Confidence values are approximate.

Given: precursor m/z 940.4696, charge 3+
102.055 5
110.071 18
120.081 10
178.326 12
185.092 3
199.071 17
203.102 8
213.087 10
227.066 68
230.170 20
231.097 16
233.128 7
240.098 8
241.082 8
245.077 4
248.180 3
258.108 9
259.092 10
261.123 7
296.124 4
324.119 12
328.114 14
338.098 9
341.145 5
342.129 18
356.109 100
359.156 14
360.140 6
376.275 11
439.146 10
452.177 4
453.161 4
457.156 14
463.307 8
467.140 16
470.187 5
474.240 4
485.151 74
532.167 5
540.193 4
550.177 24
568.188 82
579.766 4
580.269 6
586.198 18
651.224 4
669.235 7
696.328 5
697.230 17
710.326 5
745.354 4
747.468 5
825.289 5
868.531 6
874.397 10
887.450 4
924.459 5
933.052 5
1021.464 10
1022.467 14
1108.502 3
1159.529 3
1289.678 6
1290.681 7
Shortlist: {"(tmt)-EDAAEEFHPYIPFFATFDSK(tmt)": "tentative, 55%"}
Measured neutral mass: 2818.387 Da
Peak identities: [(102.06, "imm. E"), (110.07, "imm. H"), (120.08, "imm. F"), (230.17, "tag ion"), (376.28, "y1"), (463.31, "y2"), (474.24, "b2"), (579.77, "b8 2+"), (580.27, "b8 2+ isotope"), (745.35, "b5"), (874.40, "b6"), (1021.46, "b7")]

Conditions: Origin (species): Mus musculus. Sample details: strain: C57BL/6J; material: quadriceps muscle; extract: TiO2 phosphopeptide enrichment (acetyl-lysine flow-through); sex: male; mixed groups: young, aged, aged + Corylin, pooled reference. enzyme=trypsin. Tandem mass spectra were obtained on Orbitrap Fusion Lumos.